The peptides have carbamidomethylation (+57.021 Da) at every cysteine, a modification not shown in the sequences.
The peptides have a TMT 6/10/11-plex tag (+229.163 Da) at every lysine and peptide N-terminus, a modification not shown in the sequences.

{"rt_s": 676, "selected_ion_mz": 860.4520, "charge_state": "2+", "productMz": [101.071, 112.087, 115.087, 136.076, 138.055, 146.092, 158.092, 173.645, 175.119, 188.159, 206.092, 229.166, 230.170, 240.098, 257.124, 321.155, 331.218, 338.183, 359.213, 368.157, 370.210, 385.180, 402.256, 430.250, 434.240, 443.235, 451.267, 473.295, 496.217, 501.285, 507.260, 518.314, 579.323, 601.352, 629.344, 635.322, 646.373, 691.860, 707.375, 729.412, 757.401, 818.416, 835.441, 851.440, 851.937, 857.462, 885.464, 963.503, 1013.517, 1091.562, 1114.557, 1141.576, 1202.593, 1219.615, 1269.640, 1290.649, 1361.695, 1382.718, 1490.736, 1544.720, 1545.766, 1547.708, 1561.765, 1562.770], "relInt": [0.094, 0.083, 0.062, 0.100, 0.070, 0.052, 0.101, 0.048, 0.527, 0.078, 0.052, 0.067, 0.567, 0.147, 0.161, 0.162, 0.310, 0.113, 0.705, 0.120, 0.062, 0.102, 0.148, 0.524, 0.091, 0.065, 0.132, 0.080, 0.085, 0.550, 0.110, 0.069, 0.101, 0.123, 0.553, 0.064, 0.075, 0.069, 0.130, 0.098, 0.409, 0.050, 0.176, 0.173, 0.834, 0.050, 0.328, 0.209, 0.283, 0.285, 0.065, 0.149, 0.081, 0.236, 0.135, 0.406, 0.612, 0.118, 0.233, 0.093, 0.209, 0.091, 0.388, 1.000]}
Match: EAAQQQQQQLYR (confidence 0.99)
Modified residues: only the fixed ones
Formula: C70[13C]4H119N22[15N]O24
Species: Gallus gallus
Observed mass: 1718.889 Da
Residues the ladder does not order: none
Ions assigned: 101.071 [imm(Q)], 112.087 [imm(R-NH3)], 136.076 [imm(Y)], 158.092 [y1-NH3], 175.119 [y1], 230.170 [intact tag], 257.124 [int. QQ], 321.155 [y2-NH3], 331.218 [a1], 338.183 [y2], 359.213 [b1], 370.210 [int. QQL], 385.180 [int. QQQ], 402.256 [a2], 430.250 [b2], 434.240 [y3-NH3], 451.267 [y3], 473.295 [a3], 501.285 [b3], 579.323 [y4], 601.352 [a4], 629.344 [b4], 707.375 [y5], 729.412 [a5], 757.401 [b5], 818.416 [y6-NH3], 835.441 [y6], 851.440 [precursor-H2O^2], 851.937 [precursor-NH3^2], 857.462 [a6], 885.464 [b6], 963.503 [y7], 1013.517 [b7], 1091.562 [y8], 1141.576 [b8], 1202.593 [y9-NH3], 1219.615 [y9], 1269.640 [b9], 1290.649 [y10], 1361.695 [y11], 1382.718 [b10], 1545.766 [b11]

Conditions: Sample origin: Gallus gallus. Conditions of this sample: strain: specific-pathogen-free chicken; material: bursa of Fabricius; fraction: 8. Proteins were digested with trypsin. The mass spectrometer used was Q Exactive Plus, with HCD as the fragmentation method.